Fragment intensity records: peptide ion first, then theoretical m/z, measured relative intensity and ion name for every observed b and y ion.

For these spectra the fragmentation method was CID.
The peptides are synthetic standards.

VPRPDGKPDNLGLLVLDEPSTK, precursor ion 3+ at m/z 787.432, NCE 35
m/z 248.1605; I 0.02; ion y2
m/z 335.1925; I 0.07; ion y3
m/z 338.6610; I 0.01; ion y6++
m/z 353.2296; I 0.09; ion b3
m/z 375.7165; I 0.02; ion b7++
m/z 395.2031; I 0.03; ion y7++
m/z 424.2429; I 0.03; ion b8++
m/z 432.2453; I 0.57; ion y4
m/z 450.2823; I 0.03; ion b4
m/z 481.7563; I 0.14; ion b9++
m/z 501.2793; I 0.02; ion y9++
m/z 538.7778; I 0.06; ion b10++
m/z 557.8214; I 0.03; ion y10++
m/z 561.2878; I 0.47; ion y5
m/z 565.3093; I 0.45; ion b5
m/z 586.3321; I 0.26; ion y11++
m/z 595.3198; I 0.32; ion b11++
m/z 622.3307; I 0.11; ion b6
m/z 623.8306; I 0.13; ion b12++
m/z 642.8741; I 0.13; ion y12++
m/z 676.3148; I 0.46; ion y6
m/z 680.3726; I 0.73; ion b13++
m/z 699.8956; I 0.04; ion y13++
m/z 736.9146; I 0.96; ion b14++
m/z 750.4257; I 0.35; ion b7
m/z 757.4091; I 0.09; ion y14++
m/z 805.9354; I 0.11; ion y15++
m/z 842.9908; I 0.46; ion b16++
m/z 847.4785; I 0.01; ion b8
m/z 869.9829; I 0.04; ion y16++
m/z 888.4673; I 0.87; ion y8
m/z 898.4937; I 0.26; ion y17++
m/z 900.5043; I 1.00; ion b17++
m/z 956.0071; I 0.04; ion y18++
m/z 962.5054; I 0.14; ion b9
m/z 965.0256; I 0.35; ion b18++
m/z 1001.5513; I 0.70; ion y9
m/z 1004.5335; I 0.10; ion y19++
m/z 1013.5520; I 0.01; ion b19++
m/z 1057.0680; I 0.04; ion b20++
m/z 1076.5483; I 0.06; ion b10
m/z 1082.5841; I 0.02; ion y20++
m/z 1107.5919; I 0.11; ion b21++
m/z 1114.6354; I 0.16; ion y10
m/z 1131.1105; I 0.02; ion y21++
m/z 1171.6569; I 0.42; ion y11
m/z 1189.6324; I 0.04; ion b11
m/z 1246.6538; I 0.02; ion b12
m/z 1284.7410; I 0.04; ion y12
m/z 1359.7379; I 0.02; ion b13
m/z 1398.7838; I 0.06; ion y13
m/z 1610.8635; I 0.01; ion y15

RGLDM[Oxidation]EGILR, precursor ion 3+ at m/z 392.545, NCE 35
m/z 175.1190; I 0.30; ion y1
m/z 201.1472; I 0.04; ion y3++
m/z 214.1299; I 0.05; ion b2
m/z 229.6579; I 0.08; ion y4++
m/z 288.2030; I 0.60; ion y2
m/z 294.1792; I 0.09; ion y5++
m/z 295.1418; I 0.66; ion b5++
m/z 327.2139; I 0.18; ion b3
m/z 359.6631; I 0.73; ion b6++
m/z 367.6969; I 0.16; ion y6++
m/z 401.2871; I 0.35; ion y3
m/z 425.2104; I 0.03; ion y7++
m/z 442.2408; I 0.23; ion b4
m/z 444.7158; I 0.23; ion b8++
m/z 458.3085; I 0.95; ion y4
m/z 481.7524; I 0.03; ion y8++
m/z 501.2579; I 1.00; ion b9++
m/z 510.2632; I 0.03; ion y9++
m/z 587.3511; I 0.29; ion y5
m/z 589.2762; I 0.21; ion b5
m/z 718.3188; I 0.04; ion b6
m/z 775.3403; I 0.08; ion b7

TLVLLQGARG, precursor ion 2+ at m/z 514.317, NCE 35
m/z 215.1390; I 0.30; ion b2
m/z 232.1404; I 0.13; ion y2
m/z 301.1745; I 0.01; ion y6++
m/z 303.1775; I 0.09; ion y3
m/z 314.2074; I 0.26; ion b3
m/z 360.1990; I 0.54; ion y4
m/z 407.2507; I 0.29; ion y8++
m/z 427.2915; I 0.28; ion b4
m/z 463.7927; I 0.16; ion y9++
m/z 476.8005; I 1.00; ion b9++
m/z 488.2576; I 0.56; ion y5
m/z 540.3755; I 0.27; ion b5
m/z 601.3416; I 0.40; ion y6
m/z 668.4341; I 0.34; ion b6
m/z 714.4257; I 0.53; ion y7
m/z 725.4556; I 0.07; ion b7
m/z 796.4927; I 0.13; ion b8
m/z 813.4941; I 0.58; ion y8

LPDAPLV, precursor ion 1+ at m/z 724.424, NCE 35
m/z 211.1441; I 0.10; ion b2
m/z 231.1703; I 0.03; ion y2
m/z 326.1711; I 0.17; ion b3
m/z 328.2231; I 0.76; ion y3
m/z 397.2082; I 0.82; ion b4
m/z 399.2602; I 0.20; ion y4
m/z 494.2609; I 0.39; ion b5
m/z 514.2871; I 0.02; ion y5
m/z 607.3450; I 1.00; ion b6
m/z 611.3399; I 0.43; ion y6

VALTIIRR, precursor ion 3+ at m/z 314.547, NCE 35
m/z 171.1128; I 0.12; ion b2
m/z 329.7216; I 0.05; ion y5++
m/z 386.2636; I 1.00; ion y6++
m/z 421.7822; I 0.59; ion y7++

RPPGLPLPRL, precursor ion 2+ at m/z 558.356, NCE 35
m/z 254.1611; I 0.05; ion b2
m/z 288.2030; I 0.05; ion y2
m/z 298.2000; I 0.01; ion y5++
m/z 309.6897; I 0.03; ion b6++
m/z 354.7420; I 0.01; ion y6++
m/z 383.2527; I 0.01; ion y7++
m/z 385.2558; I 0.06; ion y3
m/z 408.2354; I 0.03; ion b4
m/z 414.7581; I 0.02; ion b8++
m/z 431.7791; I 0.03; ion y8++
m/z 480.3055; I 0.38; ion y9++
m/z 492.8087; I 1.00; ion b9++
m/z 498.3398; I 0.02; ion y4
m/z 521.3195; I 0.11; ion b5
m/z 595.3926; I 0.13; ion y5
m/z 618.3722; I 0.02; ion b6
m/z 708.4767; I 0.03; ion y6
m/z 731.4563; I 0.55; ion b7
m/z 765.4981; I 0.03; ion y7
m/z 828.5090; I 0.03; ion b8
m/z 862.5509; I 0.11; ion y8
m/z 959.6036; I 0.53; ion y9
m/z 984.6102; I 0.05; ion b9

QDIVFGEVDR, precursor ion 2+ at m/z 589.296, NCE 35
m/z 175.1190; I 0.04; ion y1
m/z 244.0928; I 0.10; ion b2
m/z 288.1428; I 0.02; ion y5++
m/z 290.1459; I 0.06; ion y2
m/z 357.1768; I 0.27; ion b3
m/z 389.2143; I 0.23; ion y3
m/z 411.2112; I 0.23; ion y7++
m/z 456.2453; I 0.14; ion b4
m/z 467.7533; I 0.01; ion y8++
m/z 518.2569; I 0.08; ion y4
m/z 525.2667; I 0.01; ion y9++
m/z 575.2784; I 0.81; ion y5
m/z 603.3137; I 0.06; ion b5
m/z 660.3351; I 0.03; ion b6
m/z 722.3468; I 1.00; ion y6
m/z 789.3777; I 0.03; ion b7
m/z 821.4152; I 0.42; ion y7
m/z 888.4462; I 0.01; ion b8
m/z 934.4993; I 0.12; ion y8
m/z 1003.4731; I 0.03; ion b9
m/z 1049.5262; I 0.04; ion y9

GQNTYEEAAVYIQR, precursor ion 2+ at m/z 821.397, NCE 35
m/z 303.1775; I 0.06; ion y2
m/z 401.1779; I 0.03; ion b4
m/z 416.2616; I 0.18; ion y3
m/z 564.2413; I 0.04; ion b5
m/z 579.3250; I 1.00; ion y4
m/z 678.3933; I 0.28; ion y5
m/z 693.2839; I 0.03; ion b6
m/z 728.8570; I 0.02; ion y12++
m/z 749.4304; I 0.26; ion y6
m/z 893.3635; I 0.07; ion b8
m/z 949.5101; I 0.16; ion y8
m/z 964.4007; I 0.12; ion b9
m/z 1063.4691; I 0.45; ion b10
m/z 1078.5527; I 0.30; ion y9
m/z 1226.5323; I 0.13; ion b11
m/z 1241.6161; I 0.13; ion y10
m/z 1339.6165; I 0.07; ion b12
m/z 1342.6637; I 0.04; ion y11
m/z 1456.7067; I 0.03; ion y12
m/z 1467.6750; I 0.03; ion b13

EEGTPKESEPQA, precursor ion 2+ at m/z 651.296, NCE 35
m/z 218.1135; I 0.02; ion y2
m/z 259.0925; I 0.03; ion b2
m/z 315.1663; I 0.83; ion y3
m/z 316.1139; I 0.10; ion b3
m/z 417.1616; I 0.10; ion b4
m/z 443.2193; I 0.08; ion y8++
m/z 444.2089; I 0.04; ion y4
m/z 522.2538; I 0.03; ion y10++
m/z 531.2409; I 0.01; ion y5
m/z 542.7433; I 0.03; ion b10++
m/z 586.7751; I 0.01; ion y11++
m/z 606.7726; I 0.24; ion b11++
m/z 642.3093; I 0.13; ion b6
m/z 771.3519; I 0.02; ion b7
m/z 788.3785; I 0.02; ion y7
m/z 858.3840; I 0.04; ion b8
m/z 885.4312; I 1.00; ion y8
m/z 986.4789; I 0.02; ion y9
m/z 987.4266; I 0.74; ion b9
m/z 1043.5004; I 0.12; ion y10
m/z 1084.4794; I 0.02; ion b10